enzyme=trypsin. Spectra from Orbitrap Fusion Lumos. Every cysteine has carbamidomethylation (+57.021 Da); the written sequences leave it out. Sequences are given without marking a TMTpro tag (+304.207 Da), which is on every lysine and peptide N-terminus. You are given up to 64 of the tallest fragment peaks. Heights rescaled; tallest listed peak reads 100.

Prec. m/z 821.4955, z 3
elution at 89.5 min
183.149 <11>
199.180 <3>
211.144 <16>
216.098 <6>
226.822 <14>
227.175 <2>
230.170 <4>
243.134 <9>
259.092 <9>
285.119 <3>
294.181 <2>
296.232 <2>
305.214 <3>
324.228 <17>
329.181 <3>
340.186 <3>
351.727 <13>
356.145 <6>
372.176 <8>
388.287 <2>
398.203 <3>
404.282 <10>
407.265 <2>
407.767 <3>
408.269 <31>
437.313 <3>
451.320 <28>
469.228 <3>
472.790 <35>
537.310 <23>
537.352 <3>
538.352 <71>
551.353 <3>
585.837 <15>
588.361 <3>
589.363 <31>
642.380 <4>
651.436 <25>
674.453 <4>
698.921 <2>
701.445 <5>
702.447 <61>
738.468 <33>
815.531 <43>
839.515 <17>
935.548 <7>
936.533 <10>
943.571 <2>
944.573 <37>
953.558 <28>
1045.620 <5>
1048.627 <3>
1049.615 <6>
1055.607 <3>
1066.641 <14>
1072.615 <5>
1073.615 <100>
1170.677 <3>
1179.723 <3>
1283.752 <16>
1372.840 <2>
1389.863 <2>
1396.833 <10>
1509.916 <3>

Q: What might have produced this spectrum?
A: VGQILEEPLLINTSLSK - 99%

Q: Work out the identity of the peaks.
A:
1073.615: b7
538.352: y2
702.447: b4
815.531: b5
944.573: b6
738.468: y4
589.363: b3
451.320: y1
953.558: y6
651.436: y3
324.228: internal PLL
839.515: y5
1283.752: b9
211.144: internal PL
1066.641: y7
183.149: internal PL-CO
404.282: b1
1396.833: b10
936.533: y6-NH3
259.092: internal EE
243.134: internal LE
372.176: internal LEE
935.548: y6-H2O
356.145: internal EEP
216.098: internal NT
1049.615: y7-NH3
1045.620: a7
674.453: a4
1509.916: b11
469.228: internal LEEP
1048.627: y7-H2O
1170.677: b8
551.353: internal PLLIN
437.313: internal PLLI
199.180: internal IL-CO
329.181: internal INT
305.214: cleaved tag
1055.607: b7-H2O
340.186: internal EPL
1179.723: y8
227.175: internal IL
1372.840: y10-NH3
1389.863: y10